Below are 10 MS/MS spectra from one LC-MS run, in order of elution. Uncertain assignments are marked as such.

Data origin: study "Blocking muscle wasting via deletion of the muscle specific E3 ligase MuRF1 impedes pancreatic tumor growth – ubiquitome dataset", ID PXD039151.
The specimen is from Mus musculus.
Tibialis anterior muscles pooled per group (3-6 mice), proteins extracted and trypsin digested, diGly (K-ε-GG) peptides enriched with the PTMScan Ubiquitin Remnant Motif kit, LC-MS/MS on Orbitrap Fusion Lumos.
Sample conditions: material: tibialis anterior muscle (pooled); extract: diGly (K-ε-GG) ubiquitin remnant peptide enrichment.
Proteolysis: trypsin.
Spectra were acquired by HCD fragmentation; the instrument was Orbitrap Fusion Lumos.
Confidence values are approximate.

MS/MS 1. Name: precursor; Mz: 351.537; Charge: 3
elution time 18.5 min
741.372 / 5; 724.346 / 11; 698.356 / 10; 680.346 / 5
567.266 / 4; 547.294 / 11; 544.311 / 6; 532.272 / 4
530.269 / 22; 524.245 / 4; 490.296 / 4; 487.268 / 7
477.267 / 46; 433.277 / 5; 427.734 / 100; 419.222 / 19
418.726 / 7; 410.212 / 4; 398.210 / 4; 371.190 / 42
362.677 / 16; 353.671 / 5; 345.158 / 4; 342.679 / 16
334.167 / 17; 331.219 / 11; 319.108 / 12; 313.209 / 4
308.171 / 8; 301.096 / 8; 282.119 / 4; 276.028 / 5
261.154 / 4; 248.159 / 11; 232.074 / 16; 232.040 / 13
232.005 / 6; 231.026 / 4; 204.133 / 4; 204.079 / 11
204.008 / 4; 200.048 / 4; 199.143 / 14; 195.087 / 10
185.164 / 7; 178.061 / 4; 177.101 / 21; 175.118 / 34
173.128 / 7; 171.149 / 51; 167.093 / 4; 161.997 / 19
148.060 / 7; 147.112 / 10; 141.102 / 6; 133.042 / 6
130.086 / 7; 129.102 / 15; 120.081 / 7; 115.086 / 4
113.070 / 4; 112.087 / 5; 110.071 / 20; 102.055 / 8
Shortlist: {"VVLGHSERR": 0.99}
Formula: C44H77N17O13; Peptide ends: one end was not made by the enzyme; Residues the ladder does not order: S6-E7
Matched peaks:
102.055  imm(E)
110.071  imm(H)
112.087  imm(R-NH3)
167.093  GH-CO internal
171.149  a2+
175.118  y1+
195.087  GH internal
199.143  b2+
282.119  GHS internal
308.171  LGH internal
313.209  y2-H2O+
331.219  y2+
334.167  y5-NH3++
342.679  y5++
362.677  y6-NH3++
371.190  y6++
418.726  y7-H2O++
419.222  y7-NH3++
427.734  y7++
477.267  y8++
530.269  y4-NH3+
547.294  y4+
724.346  y6-NH3+
741.372  y6+

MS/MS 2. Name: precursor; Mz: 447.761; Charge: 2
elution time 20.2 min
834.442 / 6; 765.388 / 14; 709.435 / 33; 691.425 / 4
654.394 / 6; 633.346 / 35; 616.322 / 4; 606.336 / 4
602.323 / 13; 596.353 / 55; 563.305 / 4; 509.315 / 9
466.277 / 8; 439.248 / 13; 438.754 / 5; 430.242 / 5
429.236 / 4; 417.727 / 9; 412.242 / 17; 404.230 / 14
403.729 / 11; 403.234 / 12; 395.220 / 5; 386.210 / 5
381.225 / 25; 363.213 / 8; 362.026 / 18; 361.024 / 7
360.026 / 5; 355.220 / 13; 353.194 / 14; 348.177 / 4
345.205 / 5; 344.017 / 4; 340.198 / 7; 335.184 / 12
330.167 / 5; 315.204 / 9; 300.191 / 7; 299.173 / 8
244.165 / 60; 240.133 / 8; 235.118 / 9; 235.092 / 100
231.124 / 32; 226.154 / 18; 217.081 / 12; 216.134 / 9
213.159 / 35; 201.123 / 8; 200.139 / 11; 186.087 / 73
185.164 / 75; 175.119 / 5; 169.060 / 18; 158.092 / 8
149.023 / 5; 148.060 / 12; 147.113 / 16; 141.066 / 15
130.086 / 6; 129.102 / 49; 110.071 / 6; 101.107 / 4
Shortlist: {"ANLSKHPK": 0.99}
Formula: C39H67N13O11; Peptide ends: one end was not made by the enzyme; Residues the ladder does not order: none
Matched peaks:
101.107  imm(K)
110.071  imm(H)
129.102  y1-H2O+
130.086  y1-NH3+
147.113  y1+
158.092  a2+
169.060  b2-NH3+
186.087  b2+
201.123  LS internal
216.134  SK internal
226.154  y2-H2O+
235.118  HP internal
244.165  y2+
299.173  b3+
335.184  SKH-H2O internal
353.194  SKH internal
355.220  y6++
363.213  y3-H2O+
381.225  y3+
386.210  b4+
403.234  y7-H2O++
403.729  y7-NH3++
412.242  y7++
438.754  prec-H2O++
439.248  prec-NH3++
466.277  LSKH internal
509.315  y4+
596.353  y5+
633.346  b6-H2O+
691.425  y6-H2O+
709.435  y6+

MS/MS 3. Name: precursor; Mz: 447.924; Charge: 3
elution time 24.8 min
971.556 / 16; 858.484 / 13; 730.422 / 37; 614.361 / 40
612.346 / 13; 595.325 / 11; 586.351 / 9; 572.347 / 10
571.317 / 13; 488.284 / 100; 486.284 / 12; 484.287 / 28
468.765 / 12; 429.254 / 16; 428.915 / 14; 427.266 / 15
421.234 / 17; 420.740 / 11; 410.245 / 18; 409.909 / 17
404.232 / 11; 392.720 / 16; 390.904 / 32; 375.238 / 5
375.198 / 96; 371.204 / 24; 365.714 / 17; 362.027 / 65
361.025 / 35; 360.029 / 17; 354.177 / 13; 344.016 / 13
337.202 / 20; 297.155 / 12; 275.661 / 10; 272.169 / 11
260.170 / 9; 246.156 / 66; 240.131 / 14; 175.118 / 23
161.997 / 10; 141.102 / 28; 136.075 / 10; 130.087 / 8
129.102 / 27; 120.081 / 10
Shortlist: {"K(gg)QIQK(gg)LEAR": 0.40, "K(gg)QLQK(gg)LEAR": 0.40}
These differ only by I and L, which have the same mass.
Matched peaks (top candidate):
175.118  y1+
246.156  y2+
354.177  b2-NH3+
365.714  y5++
371.204  b2+
375.198  y3+
420.740  y6-H2O++
421.234  y6-NH3++
484.287  b3+
486.284  y7++
488.284  y4+
595.325  b4-NH3+
612.346  b4+
730.422  y5+
858.484  y6+
971.556  y7+

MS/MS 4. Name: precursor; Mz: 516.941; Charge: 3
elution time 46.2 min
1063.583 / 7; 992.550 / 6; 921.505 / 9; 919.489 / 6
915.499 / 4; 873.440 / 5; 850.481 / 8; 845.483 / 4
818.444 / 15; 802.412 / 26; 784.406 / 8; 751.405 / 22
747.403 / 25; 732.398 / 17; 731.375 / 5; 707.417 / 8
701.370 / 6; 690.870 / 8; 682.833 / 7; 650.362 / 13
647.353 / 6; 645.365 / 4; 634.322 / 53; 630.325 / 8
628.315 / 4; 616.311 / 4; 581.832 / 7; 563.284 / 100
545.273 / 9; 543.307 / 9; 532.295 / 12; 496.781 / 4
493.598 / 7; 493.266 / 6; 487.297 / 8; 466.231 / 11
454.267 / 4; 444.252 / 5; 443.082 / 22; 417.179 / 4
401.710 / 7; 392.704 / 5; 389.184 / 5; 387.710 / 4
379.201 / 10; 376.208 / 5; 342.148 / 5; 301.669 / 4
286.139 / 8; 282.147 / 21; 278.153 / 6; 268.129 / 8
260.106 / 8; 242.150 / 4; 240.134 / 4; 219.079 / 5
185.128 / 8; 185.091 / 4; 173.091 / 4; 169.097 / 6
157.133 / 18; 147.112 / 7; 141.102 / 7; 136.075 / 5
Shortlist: {"MQKEITALAPSTMK": 0.90}
Formula: C66H117N17O21S2; Residues the ladder does not order: M1-Q2, K3-I5
Matched peaks:
141.102  AP-CO internal
147.112  y1+
157.133  AL-CO internal
169.097  AP internal
173.091  TA internal
185.091  PS internal
185.128  AL internal
260.106  b2+
268.129  PST-H2O internal
278.153  y2+
282.147  y5++
286.139  PST internal
379.201  y3+
392.704  b7-H2O++
401.710  b7++
417.179  PSTM internal
466.231  y4+
545.273  y5-H2O+
563.284  y5+
616.311  y6-H2O+
630.325  b5+
634.322  y6+
645.365  y12++
731.375  b6+
747.403  y7+
784.406  b7-H2O+
802.412  b7+
818.444  y8+
915.499  b8+
919.489  y9+

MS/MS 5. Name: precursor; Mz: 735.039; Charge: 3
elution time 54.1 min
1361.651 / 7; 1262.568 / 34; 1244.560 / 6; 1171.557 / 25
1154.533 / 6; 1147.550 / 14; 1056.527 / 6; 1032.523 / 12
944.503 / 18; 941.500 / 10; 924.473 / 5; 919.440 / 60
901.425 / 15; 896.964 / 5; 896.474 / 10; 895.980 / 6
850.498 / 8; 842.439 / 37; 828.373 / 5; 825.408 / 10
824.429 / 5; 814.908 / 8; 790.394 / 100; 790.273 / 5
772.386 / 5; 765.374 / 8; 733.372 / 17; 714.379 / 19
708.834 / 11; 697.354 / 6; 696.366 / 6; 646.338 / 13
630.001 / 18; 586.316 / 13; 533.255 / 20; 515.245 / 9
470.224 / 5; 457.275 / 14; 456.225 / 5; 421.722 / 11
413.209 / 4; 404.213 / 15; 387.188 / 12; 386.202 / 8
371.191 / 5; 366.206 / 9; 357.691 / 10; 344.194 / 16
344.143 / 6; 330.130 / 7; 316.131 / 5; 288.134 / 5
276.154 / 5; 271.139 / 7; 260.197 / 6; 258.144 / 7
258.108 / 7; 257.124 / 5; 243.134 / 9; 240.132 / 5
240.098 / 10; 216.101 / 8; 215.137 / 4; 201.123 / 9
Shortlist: {"VK(gg)LEQQVDDLEGSLEQEK at M+2": 0.99}
Formula: C92H153N25O37; Residues the ladder does not order: V1-Q6, E17-K18
Matched peaks:
201.123  SL internal
215.137  LE-CO internal
240.098  EQ-H2O internal
243.134  LE internal
257.124  QQ internal
258.108  EQ internal
258.144  y2-H2O+
276.154  y2+
330.130  VDD internal
344.143  DDL internal
371.191  LEQ internal
386.202  y3-H2O+
387.188  y3-NH3+
404.213  y3+
515.245  y4-H2O+
533.255  y4+
646.338  y5+
697.354  b11-H2O++
733.372  y6+
772.386  y7-H2O+
790.394  y7+
901.425  y8-H2O+
919.440  y8+
1032.523  y9+
1147.550  y10+
1244.560  y11-H2O+
1262.568  y11+
1361.651  y12+

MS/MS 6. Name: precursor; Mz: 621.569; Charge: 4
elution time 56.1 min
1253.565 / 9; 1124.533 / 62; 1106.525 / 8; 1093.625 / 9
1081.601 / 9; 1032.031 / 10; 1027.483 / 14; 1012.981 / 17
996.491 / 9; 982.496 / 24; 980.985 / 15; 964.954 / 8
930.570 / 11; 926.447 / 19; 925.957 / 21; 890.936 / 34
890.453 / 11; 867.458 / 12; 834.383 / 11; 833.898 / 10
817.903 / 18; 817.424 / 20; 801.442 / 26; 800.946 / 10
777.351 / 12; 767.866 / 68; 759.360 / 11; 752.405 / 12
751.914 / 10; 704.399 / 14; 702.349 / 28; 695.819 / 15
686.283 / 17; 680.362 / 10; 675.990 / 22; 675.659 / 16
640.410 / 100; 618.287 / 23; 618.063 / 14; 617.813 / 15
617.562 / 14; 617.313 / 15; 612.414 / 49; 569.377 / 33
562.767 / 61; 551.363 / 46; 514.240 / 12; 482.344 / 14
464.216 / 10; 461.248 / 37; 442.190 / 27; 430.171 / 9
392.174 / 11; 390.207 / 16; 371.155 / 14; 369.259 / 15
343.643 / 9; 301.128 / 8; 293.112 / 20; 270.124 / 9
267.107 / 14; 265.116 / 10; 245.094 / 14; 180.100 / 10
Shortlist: {"KYEVLALLYHEPPED(-h2o)DKASQR": 0.55, "KYEVLALLYHEPPE(-h2o)DDKASQR": 0.20, "KYEVLALLYHEPPEDD(-h2o)KASQR": 0.15}
The site of the modification is ambiguous.
Matched peaks (top candidate):
390.207  y3+
430.171  YHE internal
461.248  y4+
464.216  y12+++
514.240  y9++
562.767  y10++
617.313  prec-NH3++++
617.562  prec-NH3++++ M+1
617.813  prec-NH3++++ M+2
618.063  prec-NH3++++ M+3
618.287  y11-H2O++
680.362  b11++
695.819  y12++
704.399  b6+
777.351  y13++
833.898  y14++
890.453  b15++
925.957  y16++
930.570  b8+
982.496  y17++
1027.483  y9+
1032.031  y18++
1093.625  b9+
1106.525  y10-H2O+
1124.533  y10+
1253.565  y11+

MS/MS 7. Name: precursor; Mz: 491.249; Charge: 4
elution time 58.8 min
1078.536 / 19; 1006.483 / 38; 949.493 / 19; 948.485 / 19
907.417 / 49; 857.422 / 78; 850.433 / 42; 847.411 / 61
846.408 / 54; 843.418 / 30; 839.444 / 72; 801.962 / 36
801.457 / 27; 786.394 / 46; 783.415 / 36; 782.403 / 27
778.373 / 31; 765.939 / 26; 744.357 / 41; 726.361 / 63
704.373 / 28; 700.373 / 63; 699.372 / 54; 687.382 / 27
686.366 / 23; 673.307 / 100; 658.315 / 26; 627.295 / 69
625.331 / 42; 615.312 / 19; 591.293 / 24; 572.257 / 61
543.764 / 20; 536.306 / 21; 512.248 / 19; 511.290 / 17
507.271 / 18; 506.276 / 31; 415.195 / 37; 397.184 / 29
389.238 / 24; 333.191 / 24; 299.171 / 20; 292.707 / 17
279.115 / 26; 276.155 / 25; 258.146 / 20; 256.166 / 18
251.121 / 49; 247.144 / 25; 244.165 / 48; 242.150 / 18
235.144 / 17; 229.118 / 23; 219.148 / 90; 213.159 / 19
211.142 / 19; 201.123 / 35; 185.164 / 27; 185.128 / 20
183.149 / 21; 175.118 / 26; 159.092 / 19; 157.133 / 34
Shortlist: {"VEVRPMMYVALTYD(-h2o)HR": 0.85}
Formula: C88H136N24O23S2; Residues the ladder does not order: V1-E2, V3-M7, Y13-H15
Matched peaks:
175.118  y1+
201.123  a2+
229.118  b2+
572.257  y4+
673.307  y5+
786.394  y6+
843.418  b7+
857.422  y7+
1006.483  b8+

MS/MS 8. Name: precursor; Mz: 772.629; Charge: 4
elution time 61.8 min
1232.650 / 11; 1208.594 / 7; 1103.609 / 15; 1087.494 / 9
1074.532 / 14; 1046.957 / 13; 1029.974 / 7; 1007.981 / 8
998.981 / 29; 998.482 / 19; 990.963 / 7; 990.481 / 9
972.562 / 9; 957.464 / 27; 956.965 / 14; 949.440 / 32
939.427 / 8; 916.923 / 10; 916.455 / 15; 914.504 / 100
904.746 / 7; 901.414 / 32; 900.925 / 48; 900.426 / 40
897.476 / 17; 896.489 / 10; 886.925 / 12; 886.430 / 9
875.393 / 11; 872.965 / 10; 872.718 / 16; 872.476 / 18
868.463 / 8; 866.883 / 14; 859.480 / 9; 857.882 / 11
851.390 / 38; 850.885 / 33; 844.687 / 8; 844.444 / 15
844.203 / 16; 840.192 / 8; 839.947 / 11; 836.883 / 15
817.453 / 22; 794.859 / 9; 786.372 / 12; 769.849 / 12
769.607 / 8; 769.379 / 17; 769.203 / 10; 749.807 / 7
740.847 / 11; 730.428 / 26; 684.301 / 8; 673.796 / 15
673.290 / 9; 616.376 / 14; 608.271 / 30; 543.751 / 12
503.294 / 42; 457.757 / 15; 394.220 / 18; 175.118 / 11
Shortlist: {"KAGHPFMW(diox)NEHLGYVLTC(cam)PSNLGTGLR": 0.80}
Matched peaks:
175.118  y1+
394.220  b4+
457.757  y9++
503.294  y5+
616.376  y6+
684.301  b11++
730.428  y7+
740.847  b12++
769.379  b7+
817.453  y8+
850.885  b14++
851.390  b14++ M+1
896.489  y9-H2O+
897.476  y9-NH3+
900.426  b15++
900.925  b15++ M+1
914.504  y9+
956.965  b16++
957.464  b16++ M+1
998.482  b17-H2O++
998.981  b17-NH3++
1074.532  y10+
1087.494  b18++

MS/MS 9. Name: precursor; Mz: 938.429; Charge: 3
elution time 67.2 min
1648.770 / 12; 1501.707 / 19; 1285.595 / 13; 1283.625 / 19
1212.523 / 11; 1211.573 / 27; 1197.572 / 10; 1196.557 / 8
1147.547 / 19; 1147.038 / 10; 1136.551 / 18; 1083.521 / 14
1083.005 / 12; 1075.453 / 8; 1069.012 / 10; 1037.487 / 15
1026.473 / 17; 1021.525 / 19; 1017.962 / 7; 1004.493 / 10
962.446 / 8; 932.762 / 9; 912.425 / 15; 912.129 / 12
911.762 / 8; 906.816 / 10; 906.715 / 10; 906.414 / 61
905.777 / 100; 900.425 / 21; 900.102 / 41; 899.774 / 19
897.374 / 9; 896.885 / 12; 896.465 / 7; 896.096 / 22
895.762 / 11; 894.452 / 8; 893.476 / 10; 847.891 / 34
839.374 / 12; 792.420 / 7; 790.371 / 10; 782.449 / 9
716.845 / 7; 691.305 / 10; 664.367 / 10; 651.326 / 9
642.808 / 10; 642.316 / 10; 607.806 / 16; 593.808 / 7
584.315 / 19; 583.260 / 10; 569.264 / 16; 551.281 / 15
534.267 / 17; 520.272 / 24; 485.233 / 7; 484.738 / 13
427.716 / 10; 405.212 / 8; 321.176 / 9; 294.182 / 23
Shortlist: {"RRAGAEGSS(ph)NVFSMFDQTQIQEFK": 0.65, "RRAGAEGS(ph)SNVFSMFDQTQIQEFK": 0.30}
The site of the modification is ambiguous.
Matched peaks (top candidate):
294.182  y2+
321.176  b6++
405.212  y3-H2O+
427.716  b9-H3PO4++
484.738  b10-H3PO4++
534.267  b11-H3PO4++
551.281  y4+
583.260  b11++
607.806  b12-H3PO4++
642.316  y10++
651.326  b13-H3PO4++
664.367  y5+
691.305  b13-H2O++
716.845  b14-H3PO4++
790.371  b15-H3PO4++
792.420  y6+
839.374  b15++
847.891  b16-H3PO4++
893.476  y7+
896.885  b16++
905.777  prec-H3PO4+++
932.762  prec-NH3+++
962.446  b18-H3PO4++
1004.493  y8-NH3+
1021.525  y8+
1026.473  b19-H3PO4++
1075.453  b19++
1083.005  b20-H3PO4++
1136.551  y9+
1147.038  b21-H3PO4++
1147.547  b21-H3PO4++ M+1
1211.573  b22-H3PO4++
1283.625  y10+
1501.707  y12+
1648.770  y13+

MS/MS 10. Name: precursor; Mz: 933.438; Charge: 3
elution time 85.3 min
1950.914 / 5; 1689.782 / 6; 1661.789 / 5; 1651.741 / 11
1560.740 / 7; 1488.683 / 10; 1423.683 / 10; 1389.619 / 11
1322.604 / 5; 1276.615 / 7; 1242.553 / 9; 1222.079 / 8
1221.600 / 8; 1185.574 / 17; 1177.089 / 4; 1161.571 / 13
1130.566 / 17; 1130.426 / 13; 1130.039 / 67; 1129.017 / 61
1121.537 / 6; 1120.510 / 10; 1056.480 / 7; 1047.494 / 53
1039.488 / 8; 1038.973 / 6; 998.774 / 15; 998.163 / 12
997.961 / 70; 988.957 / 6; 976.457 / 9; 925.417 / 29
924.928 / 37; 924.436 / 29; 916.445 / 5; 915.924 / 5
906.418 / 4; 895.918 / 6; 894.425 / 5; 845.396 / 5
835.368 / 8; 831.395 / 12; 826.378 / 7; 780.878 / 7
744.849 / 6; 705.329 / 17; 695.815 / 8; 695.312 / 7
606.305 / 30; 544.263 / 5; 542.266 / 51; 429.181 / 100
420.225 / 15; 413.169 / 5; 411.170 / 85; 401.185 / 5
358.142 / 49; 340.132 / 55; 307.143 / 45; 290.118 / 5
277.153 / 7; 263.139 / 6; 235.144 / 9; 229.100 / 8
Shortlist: {"C(pyrocam)ITALYVFGETHFDRGINDWLC(cam)K": 0.70}
Matched peaks:
229.100  a2+
235.144  YV-CO internal
263.139  YV internal
277.153  LY internal
290.118  y2-NH3+
307.143  y2+
340.132  b3-H2O+
358.142  b3+
401.185  a4+
411.170  b4-H2O+
420.225  y3+
429.181  b4+
542.266  b5+
606.305  y4+
705.329  b6+
780.878  y12++
831.395  y13++
835.368  y6+
895.918  y14++
915.924  y15-NH3++
924.436  y15++
988.957  y16-H2O++
997.961  y16++
1038.973  y17-NH3++
1039.488  b18++
1047.494  y17++
1120.510  y18-NH3++
1129.017  y18++
1161.571  y9+
1185.574  y19++
1276.615  y10+
1423.683  y11+
1560.740  y12+
1661.789  y13+